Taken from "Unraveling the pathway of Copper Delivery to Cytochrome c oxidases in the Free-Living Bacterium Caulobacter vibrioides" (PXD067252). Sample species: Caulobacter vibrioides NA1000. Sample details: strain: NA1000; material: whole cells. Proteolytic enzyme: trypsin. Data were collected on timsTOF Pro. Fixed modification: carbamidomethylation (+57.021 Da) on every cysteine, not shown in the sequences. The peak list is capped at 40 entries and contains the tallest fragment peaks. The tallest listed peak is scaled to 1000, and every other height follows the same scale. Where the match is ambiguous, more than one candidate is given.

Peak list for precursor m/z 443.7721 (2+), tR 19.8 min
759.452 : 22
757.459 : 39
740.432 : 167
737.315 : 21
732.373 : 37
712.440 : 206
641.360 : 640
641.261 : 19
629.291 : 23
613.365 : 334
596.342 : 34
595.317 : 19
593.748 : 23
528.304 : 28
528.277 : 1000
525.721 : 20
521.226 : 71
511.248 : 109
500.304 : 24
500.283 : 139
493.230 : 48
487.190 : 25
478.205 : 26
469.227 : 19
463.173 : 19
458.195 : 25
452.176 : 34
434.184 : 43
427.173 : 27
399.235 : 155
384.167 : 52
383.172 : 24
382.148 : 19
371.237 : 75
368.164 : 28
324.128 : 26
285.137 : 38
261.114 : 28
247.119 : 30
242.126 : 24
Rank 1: REIEIVK
ID confidence: moderate, 70%
Close rivals: none close
Neutral mass: 885.530 Da
Assignments:
759.452 : 22 (unassigned)
757.459 : 39 (unassigned)
740.432 : 167 (b6)
737.315 : 21 (unassigned)
732.373 : 37 (unassigned)
712.440 : 206 (a6)
641.360 : 640 (b5)
641.261 : 19 (unassigned)
629.291 : 23 (unassigned)
613.365 : 334 (a5)
596.342 : 34 (unassigned)
595.317 : 19 (unassigned)
593.748 : 23 (unassigned)
528.304 : 28 (unassigned)
528.277 : 1000 (b4)
525.721 : 20 (unassigned)
521.226 : 71 (unassigned)
511.248 : 109 (b4-NH3)
500.304 : 24 (unassigned)
500.283 : 139 (a4)
493.230 : 48 (unassigned)
487.190 : 25 (unassigned)
478.205 : 26 (unassigned)
469.227 : 19 (unassigned)
463.173 : 19 (unassigned)
458.195 : 25 (unassigned)
452.176 : 34 (unassigned)
434.184 : 43 (unassigned)
427.173 : 27 (unassigned)
399.235 : 155 (b3)
384.167 : 52 (unassigned)
383.172 : 24 (unassigned)
382.148 : 19 (unassigned)
371.237 : 75 (a3)
368.164 : 28 (unassigned)
324.128 : 26 (unassigned)
285.137 : 38 (unassigned)
261.114 : 28 (unassigned)
247.119 : 30 (unassigned)
242.126 : 24 (unassigned)